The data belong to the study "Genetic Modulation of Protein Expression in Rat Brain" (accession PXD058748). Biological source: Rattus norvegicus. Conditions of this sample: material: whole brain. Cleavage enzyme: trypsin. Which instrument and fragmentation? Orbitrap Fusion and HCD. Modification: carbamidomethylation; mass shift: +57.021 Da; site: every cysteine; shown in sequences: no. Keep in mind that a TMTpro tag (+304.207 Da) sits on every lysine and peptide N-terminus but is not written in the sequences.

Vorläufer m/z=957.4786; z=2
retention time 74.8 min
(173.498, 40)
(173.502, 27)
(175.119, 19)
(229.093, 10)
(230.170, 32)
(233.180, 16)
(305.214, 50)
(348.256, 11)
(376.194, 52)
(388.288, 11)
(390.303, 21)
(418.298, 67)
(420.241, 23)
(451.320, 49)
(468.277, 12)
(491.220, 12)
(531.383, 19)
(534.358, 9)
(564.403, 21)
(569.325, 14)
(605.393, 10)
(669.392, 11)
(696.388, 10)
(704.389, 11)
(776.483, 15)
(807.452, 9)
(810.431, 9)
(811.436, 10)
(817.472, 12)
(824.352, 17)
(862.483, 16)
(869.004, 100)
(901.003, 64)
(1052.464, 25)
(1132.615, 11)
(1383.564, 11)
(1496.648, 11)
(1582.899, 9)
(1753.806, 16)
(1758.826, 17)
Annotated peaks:
ion	m/z
y1	175.119
y3	376.194
y4	491.220
y7	824.352
y9	1052.464
y12	1383.564
y13	1496.648
b1	418.298
b2	531.383
b5	862.483
a1	390.303
whole tag	305.214
Peptide matches:
- LLSEDVEGFEDSNR (90%)
Modifications: only the fixed ones | Elemental formula: C75[13C]7H129N19[15N]2O31 | Calculated mass: 1912.9339 Da | Share of listed intensity explained: 35% | Backbone bonds with an ion: 7 of 13 | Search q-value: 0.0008 | Measured neutral mass: 1912.943 Da | Order not fixed by the main ion series: S3-D5, V6-E7, G8-E10, S12-N13